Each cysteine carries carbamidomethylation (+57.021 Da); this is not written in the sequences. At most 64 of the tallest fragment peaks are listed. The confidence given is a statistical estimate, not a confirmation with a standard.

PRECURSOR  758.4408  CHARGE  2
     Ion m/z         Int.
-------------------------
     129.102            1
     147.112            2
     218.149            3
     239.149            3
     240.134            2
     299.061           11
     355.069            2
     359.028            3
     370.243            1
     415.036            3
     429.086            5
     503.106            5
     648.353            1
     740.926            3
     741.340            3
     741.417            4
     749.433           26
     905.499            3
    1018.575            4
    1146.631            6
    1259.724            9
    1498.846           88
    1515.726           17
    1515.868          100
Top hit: QKLQLEKVTTEAK (confidence 0.99)
Precursor error: +0.2 ppm | Intensity explained: 53% | Cleavages seen: 7 of 12 | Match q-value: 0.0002 | Measured neutral mass: 1514.867 Da
Peaks accounted for:
* 1515.868 = prec
* 749.433 = prec-H2O^2
* 1259.724 = y11
* 1146.631 = y10
* 1018.575 = y9
* 905.499 = y8
* 239.149 = b2-H2O
* 218.149 = y2
* 240.134 = b2-NH3
* 147.112 = y1
* 648.353 = y6
* 370.243 = b3
* 129.102 = y1-H2O

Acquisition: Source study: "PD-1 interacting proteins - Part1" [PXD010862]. Species sampled: Mus musculus. The protease used was trypsin. Note that the instrument was Orbitrap Fusion Lumos. Peaks come from MaxQuant's processed lists, in which most multiply charged fragments are given as 1+.